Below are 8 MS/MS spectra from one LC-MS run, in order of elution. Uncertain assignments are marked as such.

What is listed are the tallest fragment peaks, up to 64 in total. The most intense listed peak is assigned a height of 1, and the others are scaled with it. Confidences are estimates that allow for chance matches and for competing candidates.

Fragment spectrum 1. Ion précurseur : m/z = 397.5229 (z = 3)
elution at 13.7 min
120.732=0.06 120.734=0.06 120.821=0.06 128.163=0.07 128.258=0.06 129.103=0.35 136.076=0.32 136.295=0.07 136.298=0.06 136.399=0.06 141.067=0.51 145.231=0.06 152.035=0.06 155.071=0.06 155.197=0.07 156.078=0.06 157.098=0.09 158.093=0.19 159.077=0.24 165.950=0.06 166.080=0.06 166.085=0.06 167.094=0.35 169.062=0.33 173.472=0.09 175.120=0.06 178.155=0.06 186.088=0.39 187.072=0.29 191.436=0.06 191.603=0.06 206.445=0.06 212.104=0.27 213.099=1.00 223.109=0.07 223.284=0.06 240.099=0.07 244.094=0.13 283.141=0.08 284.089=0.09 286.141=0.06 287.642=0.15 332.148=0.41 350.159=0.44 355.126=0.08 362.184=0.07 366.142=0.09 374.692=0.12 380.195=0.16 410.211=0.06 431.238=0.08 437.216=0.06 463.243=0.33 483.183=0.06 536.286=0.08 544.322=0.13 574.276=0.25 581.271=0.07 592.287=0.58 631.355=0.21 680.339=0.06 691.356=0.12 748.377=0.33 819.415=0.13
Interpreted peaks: 129.103 [GV-CO internal]; 157.098 [GV internal]; 158.093 [a2]; 159.077 [AD-CO internal]; 169.062 [b2-NH3]; 186.088 [b2]; 187.072 [AD internal]; 213.099 [y1]; 240.099 [b3-NH3]; 244.094 [DAG internal]; 286.141 [GVE internal]; 287.642 [y4-H2O++]; 332.148 [y2-H2O]; 350.159 [y2]; 355.126 [b4-NH3]; 362.184 [EIH-H2O internal]; 374.692 [y6++]; 380.195 [EIH internal]; 410.211 [y7++]; 463.243 [y3]; 483.183 [b6-NH3]; 574.276 [y4-H2O]; 581.271 [b7-H2O]; 592.287 [y4]; 691.356 [y5]; 748.377 [y6]; 819.415 [y7]
Leading candidate: ANADAGVEIHH[Carbamidomethyl]
Posterior probability: 0.60
Next best: ANADAGVEIH[Carbamidomethyl]H (confidence 0.10)

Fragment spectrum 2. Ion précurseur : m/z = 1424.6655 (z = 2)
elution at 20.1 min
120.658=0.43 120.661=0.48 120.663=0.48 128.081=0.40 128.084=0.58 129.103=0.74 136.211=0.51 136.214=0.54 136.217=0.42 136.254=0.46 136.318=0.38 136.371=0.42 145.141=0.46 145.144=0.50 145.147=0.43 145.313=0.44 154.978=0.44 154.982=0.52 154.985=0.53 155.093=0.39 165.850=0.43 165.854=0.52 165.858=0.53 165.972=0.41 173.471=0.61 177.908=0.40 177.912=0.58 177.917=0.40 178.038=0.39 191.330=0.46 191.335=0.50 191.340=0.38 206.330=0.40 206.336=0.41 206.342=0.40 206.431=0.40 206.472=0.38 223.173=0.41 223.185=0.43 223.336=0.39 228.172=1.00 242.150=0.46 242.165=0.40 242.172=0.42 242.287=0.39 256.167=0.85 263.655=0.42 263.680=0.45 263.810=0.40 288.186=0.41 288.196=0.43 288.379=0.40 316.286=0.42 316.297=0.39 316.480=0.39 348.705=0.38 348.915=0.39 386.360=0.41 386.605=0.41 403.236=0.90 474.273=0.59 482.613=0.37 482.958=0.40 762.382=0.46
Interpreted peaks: none made
Leading candidate: no peptide assigned

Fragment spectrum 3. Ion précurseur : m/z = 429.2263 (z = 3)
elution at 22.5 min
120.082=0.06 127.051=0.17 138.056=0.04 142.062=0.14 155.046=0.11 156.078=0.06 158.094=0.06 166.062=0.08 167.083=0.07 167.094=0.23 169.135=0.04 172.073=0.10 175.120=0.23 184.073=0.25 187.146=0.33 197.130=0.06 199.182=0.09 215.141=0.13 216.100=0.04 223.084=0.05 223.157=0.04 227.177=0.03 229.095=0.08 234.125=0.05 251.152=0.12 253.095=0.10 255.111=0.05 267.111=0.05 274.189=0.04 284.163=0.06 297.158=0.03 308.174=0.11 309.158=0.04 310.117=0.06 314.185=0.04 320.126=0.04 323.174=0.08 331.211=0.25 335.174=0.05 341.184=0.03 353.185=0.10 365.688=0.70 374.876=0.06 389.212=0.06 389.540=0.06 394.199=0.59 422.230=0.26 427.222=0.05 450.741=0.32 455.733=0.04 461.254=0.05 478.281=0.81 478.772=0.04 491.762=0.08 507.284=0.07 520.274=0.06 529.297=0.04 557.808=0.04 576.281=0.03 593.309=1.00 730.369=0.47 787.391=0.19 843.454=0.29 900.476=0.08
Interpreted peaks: 120.082 [Imm-F]; 155.046 [b2-NH3]; 158.094 [y1-NH3]; 172.073 [b2]; 175.120 [y1]; 187.146 [TI-CO internal]; 197.130 [TI-H2O internal]; 199.182 [II-CO internal]; 215.141 [TI internal]; 216.100 [NT internal]; 227.177 [II internal]; 255.111 [b3-H2O]; 274.189 [y2]; 297.158 [y5++]; 308.174 [IH[Carbamidomethyl] internal]; 310.117 [H[Carbamidomethyl]D internal]; 314.185 [y3-NH3]; 320.126 [DFG internal]; 331.211 [y3]; 394.199 [y6++]; 450.741 [y7++]; 461.254 [y4-NH3]; 478.281 [y4]; 507.284 [y8++]; 557.808 [y9++]; 576.281 [y5-NH3]; 593.309 [y5]; 787.391 [y6]; 900.476 [y7]
Leading candidate: GNTIIH[Carbamidomethyl]DFGVR
Posterior probability: 0.60
Next best: [Carbamidomethyl]-GNTIIHDFGVR (confidence 0.05)

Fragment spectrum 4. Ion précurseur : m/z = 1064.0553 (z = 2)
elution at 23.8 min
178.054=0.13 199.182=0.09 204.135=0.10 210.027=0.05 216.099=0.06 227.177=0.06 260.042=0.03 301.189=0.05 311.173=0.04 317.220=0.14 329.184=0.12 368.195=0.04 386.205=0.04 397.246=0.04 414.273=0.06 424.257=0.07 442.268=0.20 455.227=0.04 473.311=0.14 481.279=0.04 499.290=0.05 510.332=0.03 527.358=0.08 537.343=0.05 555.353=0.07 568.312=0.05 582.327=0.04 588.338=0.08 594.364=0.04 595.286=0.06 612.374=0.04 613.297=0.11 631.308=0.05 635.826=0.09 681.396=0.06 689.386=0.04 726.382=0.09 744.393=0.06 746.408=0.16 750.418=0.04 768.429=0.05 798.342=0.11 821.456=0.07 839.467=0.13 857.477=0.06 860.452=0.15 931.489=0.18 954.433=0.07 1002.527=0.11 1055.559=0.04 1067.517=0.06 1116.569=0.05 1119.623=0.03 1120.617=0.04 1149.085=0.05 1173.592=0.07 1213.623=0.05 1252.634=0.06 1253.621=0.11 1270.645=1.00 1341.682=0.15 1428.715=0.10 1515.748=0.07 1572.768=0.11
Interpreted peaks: none made
Leading candidate: unidentified

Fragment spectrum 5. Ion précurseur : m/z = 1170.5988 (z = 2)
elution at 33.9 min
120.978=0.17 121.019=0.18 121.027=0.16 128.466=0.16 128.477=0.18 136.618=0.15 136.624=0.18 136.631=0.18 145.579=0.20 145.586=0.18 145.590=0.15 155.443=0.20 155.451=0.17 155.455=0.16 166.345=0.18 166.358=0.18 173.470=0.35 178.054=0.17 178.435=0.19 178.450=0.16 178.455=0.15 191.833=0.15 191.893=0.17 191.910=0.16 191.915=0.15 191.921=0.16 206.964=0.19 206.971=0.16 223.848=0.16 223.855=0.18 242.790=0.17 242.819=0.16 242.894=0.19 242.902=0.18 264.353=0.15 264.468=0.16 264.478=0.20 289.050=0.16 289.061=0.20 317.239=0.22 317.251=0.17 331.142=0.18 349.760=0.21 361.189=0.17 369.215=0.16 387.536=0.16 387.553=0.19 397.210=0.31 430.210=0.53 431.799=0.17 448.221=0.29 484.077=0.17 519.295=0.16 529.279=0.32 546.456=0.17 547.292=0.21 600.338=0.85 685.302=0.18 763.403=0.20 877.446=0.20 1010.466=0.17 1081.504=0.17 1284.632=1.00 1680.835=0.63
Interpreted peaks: 361.189 [b3]; 397.210 [LPEG internal]; 430.210 [b4-H2O]; 448.221 [b4]; 519.295 [a5]; 529.279 [b5-H2O]; 547.292 [b5]; 600.338 [y5]; 685.302 [PFYNY internal]; 763.403 [y6]; 877.446 [y7]; 1284.632 [y10]; 1680.835 [y14]
Leading candidate: VFNSVLPEGIPFYNYPLDQK
Posterior probability: 0.90

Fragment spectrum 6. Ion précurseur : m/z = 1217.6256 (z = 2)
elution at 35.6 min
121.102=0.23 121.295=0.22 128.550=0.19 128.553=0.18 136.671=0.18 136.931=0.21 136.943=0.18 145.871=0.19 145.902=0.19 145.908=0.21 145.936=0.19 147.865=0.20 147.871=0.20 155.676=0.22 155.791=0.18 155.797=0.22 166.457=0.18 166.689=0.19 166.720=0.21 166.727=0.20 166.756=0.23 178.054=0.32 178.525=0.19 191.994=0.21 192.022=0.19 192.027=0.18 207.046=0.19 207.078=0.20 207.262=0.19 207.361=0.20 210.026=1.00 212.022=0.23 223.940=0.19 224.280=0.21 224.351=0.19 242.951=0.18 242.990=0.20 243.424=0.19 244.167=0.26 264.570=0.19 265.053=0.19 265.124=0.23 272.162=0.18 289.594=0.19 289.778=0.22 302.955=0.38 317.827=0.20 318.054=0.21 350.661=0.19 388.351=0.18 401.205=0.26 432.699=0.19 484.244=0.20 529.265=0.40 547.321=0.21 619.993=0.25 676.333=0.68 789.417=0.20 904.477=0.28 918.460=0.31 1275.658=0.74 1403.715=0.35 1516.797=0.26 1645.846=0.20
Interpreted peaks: 244.167 [a2]; 272.162 [b2]; 401.205 [b3]; 529.265 [b4]; 547.321 [y5]; 676.333 [b5]; 789.417 [b6]; 904.477 [y8]; 918.460 [b7]; 1275.658 [y12]; 1403.715 [y13]; 1516.797 [y14]; 1645.846 [y15]
Leading candidate: [Carbamidomethyl]-TLEQFLEIQGSNIDELSTAIR
Posterior probability: 0.75

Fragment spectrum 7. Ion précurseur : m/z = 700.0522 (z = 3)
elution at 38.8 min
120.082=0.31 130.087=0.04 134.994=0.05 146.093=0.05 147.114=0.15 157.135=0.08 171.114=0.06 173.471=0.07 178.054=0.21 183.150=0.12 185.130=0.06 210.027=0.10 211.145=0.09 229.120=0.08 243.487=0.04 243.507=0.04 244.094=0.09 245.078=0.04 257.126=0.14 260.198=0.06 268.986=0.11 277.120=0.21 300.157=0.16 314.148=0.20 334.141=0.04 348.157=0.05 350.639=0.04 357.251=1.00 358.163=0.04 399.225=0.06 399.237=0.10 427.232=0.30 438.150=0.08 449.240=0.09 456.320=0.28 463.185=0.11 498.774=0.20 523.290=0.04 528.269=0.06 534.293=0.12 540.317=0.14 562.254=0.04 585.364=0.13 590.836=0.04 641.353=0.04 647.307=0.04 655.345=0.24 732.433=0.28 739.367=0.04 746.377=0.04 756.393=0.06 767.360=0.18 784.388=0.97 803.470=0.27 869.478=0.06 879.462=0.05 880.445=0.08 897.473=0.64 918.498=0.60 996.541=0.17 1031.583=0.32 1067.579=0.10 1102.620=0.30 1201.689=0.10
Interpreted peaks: 120.082 [Imm-F]; 130.087 [y1-NH3]; 147.114 [y1]; 157.135 [AL-CO internal]; 171.114 [GI internal]; 183.150 [PI-CO internal]; 185.130 [AL internal]; 211.145 [PI internal]; 229.120 [LD internal]; 245.078 [DE internal]; 257.126 [b2]; 260.198 [y2]; 277.120 [FE internal]; 300.157 [ALD internal]; 314.148 [b3]; 334.141 [DAF internal]; 348.157 [AFE internal]; 357.251 [y3]; 358.163 [LDE internal]; 399.225 [GILD internal]; 399.237 [a4]; 427.232 [b4]; 456.320 [y4]; 463.185 [DAFE internal]; 523.290 [b5-NH3]; 540.317 [b5]; 585.364 [y5]; 655.345 [b6]; 732.433 [y6]; 756.393 [a7]; 767.360 [b7-NH3]; 784.388 [b7]; 803.470 [y7]; 869.478 [a8]; 879.462 [b8-H2O]; 880.445 [b8-NH3]; 897.473 [b8]; 918.498 [y8]; 996.541 [b9]; 1031.583 [y9]; 1067.579 [b10]; 1102.620 [y10]; 1201.689 [y11]
Leading candidate: [Carbamidomethyl]-AQGILDEIVALDAFEVPIK
Posterior probability: 0.60

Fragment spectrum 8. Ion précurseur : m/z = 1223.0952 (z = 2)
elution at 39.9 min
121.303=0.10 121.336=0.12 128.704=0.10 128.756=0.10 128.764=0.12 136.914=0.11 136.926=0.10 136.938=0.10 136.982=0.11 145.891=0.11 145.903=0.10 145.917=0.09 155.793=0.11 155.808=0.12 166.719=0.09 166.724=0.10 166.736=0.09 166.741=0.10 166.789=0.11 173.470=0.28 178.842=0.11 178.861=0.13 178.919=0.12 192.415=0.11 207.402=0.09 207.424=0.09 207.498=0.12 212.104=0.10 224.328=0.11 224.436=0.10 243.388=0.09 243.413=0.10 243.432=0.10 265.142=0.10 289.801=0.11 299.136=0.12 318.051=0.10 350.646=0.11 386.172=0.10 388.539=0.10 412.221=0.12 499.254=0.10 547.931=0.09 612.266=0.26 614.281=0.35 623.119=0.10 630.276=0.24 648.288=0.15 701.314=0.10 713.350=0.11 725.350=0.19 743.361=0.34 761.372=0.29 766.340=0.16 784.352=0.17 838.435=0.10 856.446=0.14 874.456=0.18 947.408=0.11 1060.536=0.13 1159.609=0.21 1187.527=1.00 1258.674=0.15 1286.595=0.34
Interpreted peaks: 299.136 [PNS internal]; 386.172 [y3]; 412.221 [PNSL internal]; 499.254 [PNSLS internal]; 614.281 [PNSLSD internal]; 630.276 [b7-H2O]; 648.288 [b7]; 743.361 [b8-H2O]; 761.372 [b8]; 856.446 [b9-H2O]; 874.456 [b9]; 1060.536 [b10]; 1159.609 [b11]; 1187.527 [y11]; 1258.674 [b12]; 1286.595 [y12]
Leading candidate: ISSTDGSLIWVVPNSLSDSTYGF
Posterior probability: 0.90

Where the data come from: Source organism: Candidatus Kuenenia stuttgartensis. Conditions of this sample: run type: fraction series; strain: CSTR1; material: cell extract; extract: size exclusion fraction F3 (0.5 mL); fraction: F3. Protein cleavage by trypsin. Instrument used: Orbitrap Fusion. Fragmentation used: HCD.